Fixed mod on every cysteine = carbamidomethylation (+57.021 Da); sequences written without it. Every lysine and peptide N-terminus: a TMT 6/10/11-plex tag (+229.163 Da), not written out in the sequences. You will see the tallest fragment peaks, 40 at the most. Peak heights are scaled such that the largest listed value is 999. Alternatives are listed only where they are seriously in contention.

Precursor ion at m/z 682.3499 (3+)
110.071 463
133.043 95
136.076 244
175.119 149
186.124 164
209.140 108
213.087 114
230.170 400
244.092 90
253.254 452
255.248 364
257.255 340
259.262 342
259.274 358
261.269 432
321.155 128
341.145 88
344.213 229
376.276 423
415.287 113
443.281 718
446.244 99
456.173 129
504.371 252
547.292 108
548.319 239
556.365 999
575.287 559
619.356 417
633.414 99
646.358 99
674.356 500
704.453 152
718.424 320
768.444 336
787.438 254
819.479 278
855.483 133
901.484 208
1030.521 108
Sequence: SEEVLNECHVAPIYR
Probability correct: 99%
Modified residues: only the fixed ones
Mass error: +1.4 ppm
Matched intensity: 41%
Taxon: Mytilus galloprovincialis
Neutral mass: 2044.028 Da
Termini: one end was not made by the enzyme
Residues the ladder does not order: S1-E2, P12-Y14
Assignments:
mz,ion
110.071,immonium H
133.043,immonium C(cam)
136.076,immonium Y
175.119,y1
230.170,intact tag
321.155,y2-NH3
446.244,b2
547.292,a3
548.319,y4
575.287,b3
619.356,y5
646.358,a4
674.356,b4
718.424,y6
787.438,b5
855.483,y7
901.484,b6
1030.521,b7

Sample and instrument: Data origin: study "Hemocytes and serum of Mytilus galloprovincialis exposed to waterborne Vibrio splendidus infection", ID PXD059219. Derived from Mytilus galloprovincialis. Hemolymph pools centrifuged into hemocytes and serum; urea/thiourea/CHAPS lysis, acetone precipitation, TCEP/IAA, trypsin digestion; TMT-10plex labelling (5 control, 5 infected), high-pH reversed-phase fractionation into 8 fractions; nanoLC-MS/MS on LTQ-Orbitrap Elite. Conditions of this sample: run type: fraction series; material: hemocytes; tmt mix: 5 control and 5 Vibrio splendidus infected pools; fraction: high pH fraction 3. Cleavage enzyme: trypsin. Spectrometer: LTQ Orbitrap Elite.